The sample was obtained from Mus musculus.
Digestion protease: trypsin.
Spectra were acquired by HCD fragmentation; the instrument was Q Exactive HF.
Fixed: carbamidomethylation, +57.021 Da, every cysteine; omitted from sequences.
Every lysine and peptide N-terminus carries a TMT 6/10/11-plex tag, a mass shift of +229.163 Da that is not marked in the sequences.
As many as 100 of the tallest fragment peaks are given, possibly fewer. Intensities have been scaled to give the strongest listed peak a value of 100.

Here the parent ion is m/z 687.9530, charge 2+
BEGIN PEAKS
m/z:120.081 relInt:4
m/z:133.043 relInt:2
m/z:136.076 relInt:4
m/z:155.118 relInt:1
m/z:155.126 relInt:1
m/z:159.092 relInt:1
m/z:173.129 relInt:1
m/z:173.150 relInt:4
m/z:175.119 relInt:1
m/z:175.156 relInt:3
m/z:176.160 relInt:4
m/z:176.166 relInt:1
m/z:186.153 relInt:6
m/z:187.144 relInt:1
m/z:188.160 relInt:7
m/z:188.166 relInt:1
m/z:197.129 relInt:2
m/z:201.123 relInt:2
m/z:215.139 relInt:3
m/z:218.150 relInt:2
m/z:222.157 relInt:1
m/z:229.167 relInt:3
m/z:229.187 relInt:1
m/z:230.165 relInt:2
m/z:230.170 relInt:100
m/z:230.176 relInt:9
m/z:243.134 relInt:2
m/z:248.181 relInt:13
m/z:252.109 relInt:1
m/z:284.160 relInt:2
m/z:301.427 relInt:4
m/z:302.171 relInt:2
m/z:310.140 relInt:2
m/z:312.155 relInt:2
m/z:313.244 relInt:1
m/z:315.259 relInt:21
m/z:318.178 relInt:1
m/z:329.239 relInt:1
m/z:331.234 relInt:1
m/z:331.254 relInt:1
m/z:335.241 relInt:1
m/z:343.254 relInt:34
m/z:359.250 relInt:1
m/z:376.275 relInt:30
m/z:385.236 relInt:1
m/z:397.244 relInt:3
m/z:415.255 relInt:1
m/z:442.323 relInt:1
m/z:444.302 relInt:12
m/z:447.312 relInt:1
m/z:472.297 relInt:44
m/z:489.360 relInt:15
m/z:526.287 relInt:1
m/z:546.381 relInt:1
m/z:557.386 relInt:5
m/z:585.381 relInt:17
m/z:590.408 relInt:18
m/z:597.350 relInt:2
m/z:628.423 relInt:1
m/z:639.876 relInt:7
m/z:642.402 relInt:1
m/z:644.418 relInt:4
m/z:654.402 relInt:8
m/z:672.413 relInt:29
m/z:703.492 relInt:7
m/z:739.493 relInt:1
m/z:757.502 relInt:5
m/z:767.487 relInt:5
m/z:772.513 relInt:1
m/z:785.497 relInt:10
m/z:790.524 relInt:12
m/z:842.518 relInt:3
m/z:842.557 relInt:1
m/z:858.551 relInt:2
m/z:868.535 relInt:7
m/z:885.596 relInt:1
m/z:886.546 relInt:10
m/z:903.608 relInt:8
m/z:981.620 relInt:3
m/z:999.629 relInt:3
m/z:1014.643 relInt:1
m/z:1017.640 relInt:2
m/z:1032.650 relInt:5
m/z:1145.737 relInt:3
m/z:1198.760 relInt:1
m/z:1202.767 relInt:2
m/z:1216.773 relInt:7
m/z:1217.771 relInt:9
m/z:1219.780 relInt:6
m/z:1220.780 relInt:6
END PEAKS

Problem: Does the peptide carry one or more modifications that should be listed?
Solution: Modifications to report: none.

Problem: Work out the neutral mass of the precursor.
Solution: 1373.891 Da, from (m/z − 1.00728) × 2.

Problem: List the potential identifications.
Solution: LELSLTLK, 99%

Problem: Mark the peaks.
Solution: int LS-CO at 173.129 | int LT-CO at 187.144 | int LT-H2O at 197.129 | int LS at 201.123 | int LT at 215.139 | tag ion at 230.170 | int EL at 243.134 | int SLT-H2O at 284.160 | int SLT at 302.171 | a1 at 315.259 | b1 at 343.254 | y1-NH3 at 359.250 | y1 at 376.275 | int LSLT at 415.255 | a2 at 444.302 | b2 at 472.297 | y2 at 489.360 | a3 at 557.386 | b3 at 585.381 | y3 at 590.408 | a4 at 644.418 | b4-H2O at 654.402 | b4 at 672.413 | y4 at 703.492 | a5 at 757.502 | b5-H2O at 767.487 | y5-H2O at 772.513 | b5 at 785.497 | y5 at 790.524 | a6 at 858.551 | b6-H2O at 868.535 | y6-H2O at 885.596 | b6 at 886.546 | y6 at 903.608 | b7-H2O at 981.620 | b7 at 999.629 | y7-H2O at 1014.643 | y7 at 1032.650

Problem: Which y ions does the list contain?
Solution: y1, y2, y3, y4, y5, y6 and y7.